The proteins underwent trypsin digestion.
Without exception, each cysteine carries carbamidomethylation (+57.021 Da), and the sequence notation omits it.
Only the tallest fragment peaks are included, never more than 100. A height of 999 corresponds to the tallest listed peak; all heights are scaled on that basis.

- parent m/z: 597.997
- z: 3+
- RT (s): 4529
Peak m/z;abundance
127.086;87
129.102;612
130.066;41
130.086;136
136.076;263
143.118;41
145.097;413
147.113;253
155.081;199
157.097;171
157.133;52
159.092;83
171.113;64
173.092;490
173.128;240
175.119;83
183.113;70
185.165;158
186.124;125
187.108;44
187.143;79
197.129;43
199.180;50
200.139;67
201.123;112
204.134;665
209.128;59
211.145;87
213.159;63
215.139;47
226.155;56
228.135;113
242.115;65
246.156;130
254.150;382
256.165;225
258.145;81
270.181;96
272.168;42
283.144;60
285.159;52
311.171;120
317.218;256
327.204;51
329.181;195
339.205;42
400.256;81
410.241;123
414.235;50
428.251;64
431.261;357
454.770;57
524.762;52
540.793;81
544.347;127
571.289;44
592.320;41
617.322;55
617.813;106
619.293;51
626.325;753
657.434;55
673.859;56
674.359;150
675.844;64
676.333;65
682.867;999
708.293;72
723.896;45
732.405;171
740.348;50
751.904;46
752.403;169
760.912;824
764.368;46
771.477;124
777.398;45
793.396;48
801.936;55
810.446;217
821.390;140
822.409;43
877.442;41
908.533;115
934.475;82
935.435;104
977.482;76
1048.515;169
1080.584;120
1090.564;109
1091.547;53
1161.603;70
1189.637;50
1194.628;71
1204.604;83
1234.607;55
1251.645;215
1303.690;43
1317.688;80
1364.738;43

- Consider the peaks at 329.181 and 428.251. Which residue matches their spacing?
  Observed 99.070, residue mass 99.068, matched to valine (V).

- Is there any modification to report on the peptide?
  No, there is none to report.

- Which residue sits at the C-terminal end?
  Lysine [K].

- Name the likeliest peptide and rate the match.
  1. ATVGVIGNGDHNLINIGK, 99%

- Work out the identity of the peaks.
    682.867 y13++
  760.912 y15++
  626.325 y12++
  204.134 y2
  129.102 y1-H2O
  173.092 b2
  145.097 a2
  254.150 b3-H2O
  431.261 y4
  317.218 y3
  147.113 y1
  173.128 TV-CO internal
  256.165 VGV internal
  810.446 y16++
  1251.645 y12
  155.081 b2-H2O
  329.181 b4
  157.097 VG internal
  732.405 y14++
  185.165 VI-CO internal
  674.359 y13-NH3++
  130.086 y1-NH3
  544.347 y5
  186.124 y2-H2O
  771.477 y7
  410.241 b5-H2O
  311.171 b4-H2O
  1080.584 y10
  908.533 y8
  228.135 NL internal
  201.123 TV internal
  617.813 y12-NH3++
  270.181 GVI internal
  400.256 a5
  540.793 y10++
  258.145 TVG internal
  1194.628 y11
  183.113 TV-H2O internal
  200.139 NL-CO internal
  428.251 b5
  171.113 IG internal
  213.159 VI internal
  454.770 y8++
  673.859 y13-H2O++
  801.936 y16-NH3++
  617.322 y12-H2O++
  1234.607 y12-NH3
  657.434 y6
  327.204 GVIG internal
  414.235 y4-NH3
  751.904 y15-H2O++
  723.896 y14-NH3++
  187.108 y2-NH3
  1364.738 y13
  592.320 prec-NH3+++
  143.118 IG-CO internal